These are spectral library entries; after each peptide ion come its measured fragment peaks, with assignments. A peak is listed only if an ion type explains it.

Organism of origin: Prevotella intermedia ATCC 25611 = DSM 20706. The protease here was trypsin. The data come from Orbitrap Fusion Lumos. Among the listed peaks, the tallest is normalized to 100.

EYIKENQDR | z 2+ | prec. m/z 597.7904
  86.10 (17) (L/I immonium)
  136.08 (13) (Y immonium)
  175.12 (29) (y1)
  242.19 (9) (internal-IK)
  244.09 (4) (internal-EN)
  265.12 (65) (a2)
  275.10 (12) (b2-H2O)
  290.15 (4) (y2)
  293.11 (52) (b2)
  386.68 (8) (y6-NH3++)
  395.20 (42) (y6++)
  406.20 (3) (b3)
  418.20 (5) (y3)
  451.74 (26) (y7++)
  515.22 (4) (y4-NH3)
  532.25 (37) (y4)
  533.27 (10) (y8++)
  588.79 (56) (precursor-H2O++)
  643.28 (8) (y5-H2O)
  645.32 (5) (b5-H2O)
  661.29 (90) (y5)
  772.36 (8) (y6-NH3)
  789.38 (100) (y6)
  885.44 (3) (y7-NH3)
  902.47 (40) (y7)
Confidence in the match: near certain

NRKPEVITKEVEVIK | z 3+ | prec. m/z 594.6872
  129.10 (100) (y1-H2O)
  130.09 (51) (y1-NH3)
  147.11 (98) (y1)
  197.13 (18) (internal-IT-H2O)
  215.14 (53) (internal-IT)
  260.20 (40) (y2)
  359.26 (17) (y3)
  362.71 (27) (b6++)
  488.31 (19) (y4)
  587.37 (17) (y5)
  589.02 (23) (precursor-NH3+++)
  598.34 (20) (b10++)
  625.34 (42) (b5)
  712.40 (40) (b12++)
  712.90 (58) (b12++ M+1)
  716.42 (44) (y6)
  724.41 (42) (b6)
  747.93 (18) (y13-NH3++)
  761.93 (50) (b13++)
  809.50 (19) (a7)
  818.48 (21) (b14++)
  837.49 (33) (b7)
  844.51 (29) (y7)
  945.56 (59) (y8)
Confidence in the match: near certain

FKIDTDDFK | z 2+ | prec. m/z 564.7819
  84.08 (6) (K-NH3 immonium)
  86.10 (5) (L/I immonium)
  120.08 (19) (F immonium)
  129.10 (100) (y1-H2O)
  130.09 (6) (y1-NH3)
  147.11 (13) (y1)
  217.08 (3) (internal-DT)
  229.12 (2) (internal-ID)
  259.14 (3) (b2-NH3)
  276.17 (21) (b2)
  294.18 (33) (y2)
  332.11 (5) (internal-DTD)
  371.24 (2) (b3-H2O)
  389.25 (8) (b3)
  409.21 (7) (y3)
  447.14 (5) (internal-DTDD)
  491.25 (7) (y8++)
  524.23 (3) (y4)
  625.28 (13) (y5)
  740.31 (20) (y6)
  835.39 (7) (b7)
  853.39 (40) (y7)
  981.49 (2) (y8)
  982.48 (3) (y8 M+1)
Confidence in the match: near certain

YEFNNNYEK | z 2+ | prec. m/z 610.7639
  102.05 (14) (E immonium)
  120.08 (21) (F immonium)
  129.10 (47) (y1-H2O)
  130.09 (14) (y1-NH3)
  136.08 (100) (Y immonium)
  147.11 (40) (y1)
  258.14 (13) (y2-H2O)
  265.12 (59) (a2)
  293.11 (34) (b2)
  781.35 (18) (y6)
  928.42 (50) (y7)
  1057.46 (13) (y8)
Confidence in the match: near certain